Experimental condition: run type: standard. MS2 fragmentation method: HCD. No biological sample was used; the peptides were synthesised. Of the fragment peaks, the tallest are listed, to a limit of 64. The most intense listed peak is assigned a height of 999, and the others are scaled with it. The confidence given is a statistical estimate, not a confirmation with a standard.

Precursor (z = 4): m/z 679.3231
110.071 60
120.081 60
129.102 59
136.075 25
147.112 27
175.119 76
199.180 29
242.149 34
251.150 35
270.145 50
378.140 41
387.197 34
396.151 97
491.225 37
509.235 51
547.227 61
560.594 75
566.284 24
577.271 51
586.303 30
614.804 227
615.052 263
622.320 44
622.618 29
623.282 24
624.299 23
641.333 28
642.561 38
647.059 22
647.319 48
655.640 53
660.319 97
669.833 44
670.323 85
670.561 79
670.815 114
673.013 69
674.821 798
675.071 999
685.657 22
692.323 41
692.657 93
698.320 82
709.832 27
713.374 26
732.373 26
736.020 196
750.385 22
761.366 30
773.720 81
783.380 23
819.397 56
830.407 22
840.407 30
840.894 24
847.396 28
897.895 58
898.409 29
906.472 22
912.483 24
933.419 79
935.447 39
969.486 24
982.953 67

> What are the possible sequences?
EEHLLQVADNFSRQYSHLC(+57.02)PDR (99%)

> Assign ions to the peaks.
y1 +R (175.12) | y3 +PD (387.20) | y4 +C(+57.02) (547.23) | y5 +L (660.32) | y11++ (709.83) | y12++ +F (783.38) | y13+++ +N (560.59) | y14++ +D (897.90) | y15++ +A (933.42) | y15+++ (622.62) | y16++ +V (982.95) | y16+++ (655.64) | y17+++ +Q (698.32) | y18+++ +L (736.02) | y19+++ +L (773.72) | y20+++ +H (819.40) | y20++++ (614.80) | y21++++ +E (647.06) | b3 +EEH (396.15) | b4 +L (509.24) | b5 +L (622.32) | b6 +Q (750.39) | b12++ (692.32) | b17+++ (685.66) | b21+++ (847.40) | b3-H2O (378.14) | b4-H2O (491.23) | b6-H2O (732.37) | b10-H2O++ (566.28) | b13-H2O++ (761.37) | precursor-H2O++++ (674.82) | precursor-NH3++++ (675.07) | LQ internal (242.15) | HL internal (251.15) | immonium H (110.07) | immonium F (120.08) | immonium Y (136.08) | y20++++ 13C (615.05)